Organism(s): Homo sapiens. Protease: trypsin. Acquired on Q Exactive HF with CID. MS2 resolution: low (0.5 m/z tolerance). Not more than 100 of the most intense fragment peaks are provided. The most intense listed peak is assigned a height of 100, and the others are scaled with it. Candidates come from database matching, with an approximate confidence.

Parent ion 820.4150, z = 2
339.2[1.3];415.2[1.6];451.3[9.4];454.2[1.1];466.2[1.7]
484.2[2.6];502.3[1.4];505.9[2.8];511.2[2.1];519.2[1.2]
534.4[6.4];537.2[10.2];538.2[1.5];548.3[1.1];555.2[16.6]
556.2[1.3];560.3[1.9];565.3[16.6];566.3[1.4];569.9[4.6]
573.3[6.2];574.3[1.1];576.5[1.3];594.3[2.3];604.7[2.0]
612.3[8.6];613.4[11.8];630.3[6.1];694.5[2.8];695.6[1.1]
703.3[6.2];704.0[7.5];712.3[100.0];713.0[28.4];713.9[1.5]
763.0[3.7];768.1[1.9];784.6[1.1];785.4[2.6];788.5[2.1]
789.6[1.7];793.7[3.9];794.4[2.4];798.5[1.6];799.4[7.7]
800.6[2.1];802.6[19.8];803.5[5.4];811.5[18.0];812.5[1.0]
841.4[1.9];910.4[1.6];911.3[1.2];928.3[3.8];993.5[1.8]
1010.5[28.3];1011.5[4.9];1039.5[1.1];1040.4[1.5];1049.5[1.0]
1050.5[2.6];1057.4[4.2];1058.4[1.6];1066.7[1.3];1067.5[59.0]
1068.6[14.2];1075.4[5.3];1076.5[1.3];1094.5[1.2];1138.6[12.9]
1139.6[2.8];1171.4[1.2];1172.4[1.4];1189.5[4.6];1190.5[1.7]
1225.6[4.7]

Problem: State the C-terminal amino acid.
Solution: That is lysine (K).

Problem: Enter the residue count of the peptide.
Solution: Residue count: 13.

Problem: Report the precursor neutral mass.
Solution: The value is 1638.815 Da, the product of (m/z − 1.00728) and 2.

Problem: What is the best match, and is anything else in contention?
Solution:
* DTPTSAGPNSFNK(+304.21), probability 99%

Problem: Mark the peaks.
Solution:
y1 451.3
y2 565.3
y3 712.3
y4 799.4
y6 1010.5
y6++ 505.9
y7 1067.5
y7++ 534.4
y8 1138.6
y8++ 569.9
y9 1225.6
y9++ 613.4
y12++ 763.0
b6 573.3
b7 630.3
b10 928.3
b11 1075.4
b12 1189.5
y7-NH3 1050.5
y11-H2O++ 703.3
b5-H2O 484.2
b6-H2O 555.2
b7-H2O 612.3
b11-H2O 1057.4
parent-H2O++ 811.5
b6-H2O 13C 556.2
y2 13C 566.3
b6 13C 574.3
y4 13C 800.6
y6 13C 1011.5
y7 13C 1068.6
b11 13C 1076.5
y8 13C 1139.6
b12 13C 1190.5

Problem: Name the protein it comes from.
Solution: PEST proteolytic signal-containing nuclear protein (PCNP, Q8WW12), residues 138 to 150.

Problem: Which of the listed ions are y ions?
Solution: y1, y2, y3, y4, y6, y7, y8, y9 and y12.